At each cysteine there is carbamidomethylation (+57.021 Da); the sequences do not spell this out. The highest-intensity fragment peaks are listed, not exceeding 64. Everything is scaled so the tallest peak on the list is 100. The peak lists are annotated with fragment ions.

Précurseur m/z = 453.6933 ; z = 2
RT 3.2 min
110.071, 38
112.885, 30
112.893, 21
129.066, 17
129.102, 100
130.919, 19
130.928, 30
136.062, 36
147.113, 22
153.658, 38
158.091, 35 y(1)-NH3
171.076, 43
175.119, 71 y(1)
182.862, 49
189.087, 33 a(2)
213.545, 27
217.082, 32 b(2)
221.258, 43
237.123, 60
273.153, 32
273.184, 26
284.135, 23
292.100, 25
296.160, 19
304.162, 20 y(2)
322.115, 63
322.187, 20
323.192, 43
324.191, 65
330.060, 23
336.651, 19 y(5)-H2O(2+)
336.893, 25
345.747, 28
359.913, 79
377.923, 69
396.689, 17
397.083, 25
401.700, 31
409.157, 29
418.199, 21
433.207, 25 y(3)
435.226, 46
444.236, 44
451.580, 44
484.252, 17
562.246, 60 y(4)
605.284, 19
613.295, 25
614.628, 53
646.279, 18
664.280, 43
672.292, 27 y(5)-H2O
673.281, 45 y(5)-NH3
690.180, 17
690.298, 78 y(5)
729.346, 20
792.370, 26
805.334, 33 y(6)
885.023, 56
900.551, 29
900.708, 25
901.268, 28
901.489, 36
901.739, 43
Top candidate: TDQEEER (almost certain)
Mods: none
Monoisotopic mass: 905.3727 Da
Precursor error: -0.7 ppm
Bonds covered: 6 of 6
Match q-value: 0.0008
Protein match: Exosome complex component CSL4 (CSL4, P53859)
Location: 72-78
Organism: Saccharomyces cerevisiae
Observed mass: 905.372 Da

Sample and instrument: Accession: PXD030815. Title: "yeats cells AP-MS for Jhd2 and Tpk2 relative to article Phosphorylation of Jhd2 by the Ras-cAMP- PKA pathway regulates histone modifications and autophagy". Species: Saccharomyces cerevisiae. Conditions of this sample: material: affinity-purified protein complexes from cell lysate; medium: YPD rich medium; time: grown to OD600 1.0; extract: anti-FLAG or IgG bead affinity purification, on-bead trypsin digest. The digesting enzyme was trypsin. MS instrument: Q Exactive HF | fragmentation: HCD.